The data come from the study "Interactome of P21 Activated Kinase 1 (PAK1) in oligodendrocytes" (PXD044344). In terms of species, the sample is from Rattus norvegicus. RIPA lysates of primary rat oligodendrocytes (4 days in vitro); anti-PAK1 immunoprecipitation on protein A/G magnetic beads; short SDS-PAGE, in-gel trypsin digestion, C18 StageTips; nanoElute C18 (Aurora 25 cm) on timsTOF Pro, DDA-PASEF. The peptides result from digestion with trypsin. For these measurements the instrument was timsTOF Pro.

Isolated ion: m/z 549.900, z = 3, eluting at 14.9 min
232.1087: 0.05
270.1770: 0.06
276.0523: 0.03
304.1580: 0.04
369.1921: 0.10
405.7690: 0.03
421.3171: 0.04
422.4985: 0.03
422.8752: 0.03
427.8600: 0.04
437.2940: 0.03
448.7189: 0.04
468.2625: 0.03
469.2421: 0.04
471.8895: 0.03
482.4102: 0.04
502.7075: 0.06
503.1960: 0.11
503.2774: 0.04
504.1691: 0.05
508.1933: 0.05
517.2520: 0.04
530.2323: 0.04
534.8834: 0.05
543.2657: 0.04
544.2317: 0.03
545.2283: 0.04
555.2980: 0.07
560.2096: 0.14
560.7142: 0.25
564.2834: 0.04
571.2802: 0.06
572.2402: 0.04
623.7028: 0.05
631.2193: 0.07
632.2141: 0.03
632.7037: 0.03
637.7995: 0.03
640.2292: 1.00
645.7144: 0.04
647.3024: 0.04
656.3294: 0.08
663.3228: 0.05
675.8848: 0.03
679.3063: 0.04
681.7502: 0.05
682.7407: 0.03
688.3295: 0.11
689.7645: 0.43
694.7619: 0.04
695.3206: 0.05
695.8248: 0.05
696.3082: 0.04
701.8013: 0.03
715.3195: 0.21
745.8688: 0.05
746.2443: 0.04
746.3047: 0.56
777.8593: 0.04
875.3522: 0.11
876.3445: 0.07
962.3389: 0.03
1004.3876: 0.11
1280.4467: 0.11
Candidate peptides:
* GVLVC[Carbamidomethyl]DEC[Carbamidomethyl]C[Carbamidomethyl]SVH[Carbamidomethyl]R - 75%
Observed mass: 1646.678 Da
Peak identities: {"270.1770": "b3", "369.1921": "y2", "468.2625": "y3", "502.7075": "y7^2", "504.1691": "int VC[Carbamidomethyl]DE", "544.2317": "p-NH3^3", "555.2980": "y4", "560.2096": "y8^2", "631.2193": "y9-H2O^2", "640.2292": "y9^2", "689.7645": "y10^2", "715.3195": "y5", "746.3047": "y11^2", "875.3522": "y6", "1004.3876": "y7"}